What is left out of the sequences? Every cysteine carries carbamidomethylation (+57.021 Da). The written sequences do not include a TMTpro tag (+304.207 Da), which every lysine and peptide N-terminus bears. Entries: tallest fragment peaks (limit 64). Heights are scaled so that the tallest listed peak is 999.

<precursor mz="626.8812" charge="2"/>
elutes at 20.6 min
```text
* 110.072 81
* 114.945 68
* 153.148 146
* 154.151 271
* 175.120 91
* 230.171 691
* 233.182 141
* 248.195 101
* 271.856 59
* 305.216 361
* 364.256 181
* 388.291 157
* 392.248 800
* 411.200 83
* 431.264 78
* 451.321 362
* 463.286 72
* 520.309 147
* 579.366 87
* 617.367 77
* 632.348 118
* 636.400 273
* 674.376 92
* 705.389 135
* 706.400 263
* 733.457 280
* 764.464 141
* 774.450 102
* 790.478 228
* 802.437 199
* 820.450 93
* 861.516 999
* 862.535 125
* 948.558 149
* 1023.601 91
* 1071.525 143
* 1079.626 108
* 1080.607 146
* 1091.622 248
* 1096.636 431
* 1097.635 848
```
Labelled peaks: 305.216 -> whole tag, 364.256 -> a1, 392.248 -> b1, 431.264 -> y6 2+, 451.321 -> y1, 463.286 -> b2, 520.309 -> b3, 617.367 -> b4, 636.400 -> y3, 674.376 -> b5, 733.457 -> y4, 774.450 -> a6, 790.478 -> y5, 802.437 -> b6, 861.516 -> y6
Suggested sequence: SAGPGQK - secure, 98%
PTMs: only the fixed ones
Formula: C42[13C]14H95N11[15N]4O16
Precursor error: +3.7 ppm
Matched intensity: 46%
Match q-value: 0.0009
Protein match: UBX domain-containing protein 6 (Ubxn6, Q99PL6)
Residues: 16-22
Species: Mus musculus

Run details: The sample was taken from Mus musculus. Conditions of this sample: material: medial prefrontal cortex. Enzyme: trypsin. Which instrument? Orbitrap Fusion Lumos.